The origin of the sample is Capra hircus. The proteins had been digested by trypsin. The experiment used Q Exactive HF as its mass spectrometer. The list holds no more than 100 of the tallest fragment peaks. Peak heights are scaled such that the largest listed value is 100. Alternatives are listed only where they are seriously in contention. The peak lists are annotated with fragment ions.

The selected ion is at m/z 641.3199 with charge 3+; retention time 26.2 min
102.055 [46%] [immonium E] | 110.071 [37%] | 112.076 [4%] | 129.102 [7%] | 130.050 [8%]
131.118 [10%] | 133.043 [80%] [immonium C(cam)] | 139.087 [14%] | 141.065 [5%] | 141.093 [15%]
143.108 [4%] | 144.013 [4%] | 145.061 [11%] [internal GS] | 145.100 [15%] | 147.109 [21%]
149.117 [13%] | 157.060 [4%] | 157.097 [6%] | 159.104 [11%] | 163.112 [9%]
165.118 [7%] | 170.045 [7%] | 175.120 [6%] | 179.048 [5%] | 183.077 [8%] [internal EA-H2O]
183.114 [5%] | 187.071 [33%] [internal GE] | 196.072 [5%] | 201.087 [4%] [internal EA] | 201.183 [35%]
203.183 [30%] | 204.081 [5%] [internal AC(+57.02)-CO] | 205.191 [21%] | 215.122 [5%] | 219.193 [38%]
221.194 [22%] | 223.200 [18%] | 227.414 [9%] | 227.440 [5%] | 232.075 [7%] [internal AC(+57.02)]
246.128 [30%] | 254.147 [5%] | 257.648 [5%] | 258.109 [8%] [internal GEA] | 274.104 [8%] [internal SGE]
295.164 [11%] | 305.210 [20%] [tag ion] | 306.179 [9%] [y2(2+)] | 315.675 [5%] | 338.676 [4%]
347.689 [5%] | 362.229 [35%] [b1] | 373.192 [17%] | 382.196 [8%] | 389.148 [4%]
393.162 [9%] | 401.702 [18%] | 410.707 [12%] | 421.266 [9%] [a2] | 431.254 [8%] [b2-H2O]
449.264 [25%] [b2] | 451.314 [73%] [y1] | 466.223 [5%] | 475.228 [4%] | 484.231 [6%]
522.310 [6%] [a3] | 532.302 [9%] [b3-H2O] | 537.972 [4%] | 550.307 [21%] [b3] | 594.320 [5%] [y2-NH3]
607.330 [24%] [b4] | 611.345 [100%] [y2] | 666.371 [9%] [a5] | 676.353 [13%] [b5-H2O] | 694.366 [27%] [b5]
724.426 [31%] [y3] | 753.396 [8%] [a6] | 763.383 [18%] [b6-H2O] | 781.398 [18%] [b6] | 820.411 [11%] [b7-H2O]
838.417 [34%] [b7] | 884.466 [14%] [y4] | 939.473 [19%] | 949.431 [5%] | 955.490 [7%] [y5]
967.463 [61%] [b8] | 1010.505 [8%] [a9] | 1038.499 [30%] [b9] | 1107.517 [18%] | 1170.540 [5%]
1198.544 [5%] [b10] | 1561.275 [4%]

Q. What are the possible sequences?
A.
- (+304.21)-GSTGSSGEAC(+57.02)LC(+57.02)K(+304.21) - confident

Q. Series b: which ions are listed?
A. b1, b2, b3, b4, b5, b6, b7, b8, b9 and b10.

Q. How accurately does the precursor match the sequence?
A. Since the calculated m/z is 641.3238, the error works out to -6.0 ppm.

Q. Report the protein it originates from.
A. Basement membrane-specific heparan sulfate proteoglycan core protein (A0A8C2SDJ3), residues 882 to 894 (shared; other genes: 1).